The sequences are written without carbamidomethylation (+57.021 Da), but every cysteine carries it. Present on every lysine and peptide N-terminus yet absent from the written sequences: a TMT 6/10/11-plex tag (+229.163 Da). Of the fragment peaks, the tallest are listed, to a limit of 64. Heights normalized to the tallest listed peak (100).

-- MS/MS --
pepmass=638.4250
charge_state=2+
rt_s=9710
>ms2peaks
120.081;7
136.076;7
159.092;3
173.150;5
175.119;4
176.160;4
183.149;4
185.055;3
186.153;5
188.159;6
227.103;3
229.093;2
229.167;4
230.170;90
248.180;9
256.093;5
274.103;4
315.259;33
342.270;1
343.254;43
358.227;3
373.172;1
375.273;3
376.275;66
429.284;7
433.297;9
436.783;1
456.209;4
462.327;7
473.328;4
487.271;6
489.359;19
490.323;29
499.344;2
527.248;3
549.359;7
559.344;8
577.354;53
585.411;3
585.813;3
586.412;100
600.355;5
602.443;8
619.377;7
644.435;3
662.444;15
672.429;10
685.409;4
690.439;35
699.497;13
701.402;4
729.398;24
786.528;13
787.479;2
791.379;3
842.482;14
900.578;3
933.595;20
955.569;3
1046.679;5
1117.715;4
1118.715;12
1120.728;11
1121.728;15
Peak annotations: {"376.275": "y1 +K", "489.359": "y2 +I", "586.412": "y3 +P", "699.497": "y4 +L", "786.528": "y5 +S", "933.595": "y6 +F", "343.254": "b1 +L", "490.323": "b2 +F", "577.354": "b3 +S", "690.439": "b4 +L", "900.578": "b6 +PI", "559.344": "b3-H2O", "672.429": "b4-H2O", "315.259": "a1", "462.327": "a2", "549.359": "a3", "662.444": "a4", "120.081": "F immonium", "230.170": "tag ion"}
Candidates: {"LFSLPIK": "99%"}
Molecular formula: C57[13C]8H108N10[15N]2O13 | Precursor mass error: -1.1 ppm | Bond coverage: 6 of 6 | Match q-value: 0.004 | Source protein: Small ribosomal subunit protein uS5 (RPS2, P15880) | Protein positions: 83-89 | Taxon: Homo sapiens | Measured neutral mass: 1274.835 Da

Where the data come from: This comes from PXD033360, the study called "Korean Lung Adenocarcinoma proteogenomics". Sample species: Homo sapiens. The protein sample was treated with trypsin for digestion. Mass spectrometer Q Exactive, fragmentation HCD.